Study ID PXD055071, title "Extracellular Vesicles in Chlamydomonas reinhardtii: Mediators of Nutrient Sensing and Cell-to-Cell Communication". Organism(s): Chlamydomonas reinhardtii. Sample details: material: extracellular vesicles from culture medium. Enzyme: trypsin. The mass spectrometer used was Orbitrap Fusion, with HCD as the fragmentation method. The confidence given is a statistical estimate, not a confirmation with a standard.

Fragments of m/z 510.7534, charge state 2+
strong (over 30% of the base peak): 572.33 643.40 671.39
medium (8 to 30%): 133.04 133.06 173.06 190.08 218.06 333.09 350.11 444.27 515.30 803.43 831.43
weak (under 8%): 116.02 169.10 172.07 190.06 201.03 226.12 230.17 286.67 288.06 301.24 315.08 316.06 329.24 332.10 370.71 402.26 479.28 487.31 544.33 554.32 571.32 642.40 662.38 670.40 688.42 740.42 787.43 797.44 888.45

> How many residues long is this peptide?
8 residues.

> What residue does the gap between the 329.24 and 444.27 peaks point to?
A residue mass of 115.03, that of aspartate (D), matches the observed gap of 115.03.

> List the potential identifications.
(+229.16)-VDAGVC(+57.02)GN, 99%

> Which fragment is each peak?
133.06 (y1); 190.08 (y2); 350.11 (y3); 329.24 (b1); 444.27 (b2); 515.30 (b3); 572.33 (b4); 671.39 (b5); 831.43 (b6); 888.45 (b7); 172.07 (y2-H2O); 173.06 (y2-NH3); 332.10 (y3-H2O); 333.09 (y3-NH3); 554.32 (b4-H2O); 301.24 (a1); 487.31 (a3); 544.33 (a4); 643.40 (a5); 803.43 (a6); 190.06 (internal C(+57.02)G-CO); 218.06 (internal C(+57.02)G); 133.04 (immonium C(cam)); 230.17 (whole tag)

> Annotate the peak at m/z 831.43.
The peak at m/z 831.43 is b6: the first 6 residues (VDAGVC), charge 1+.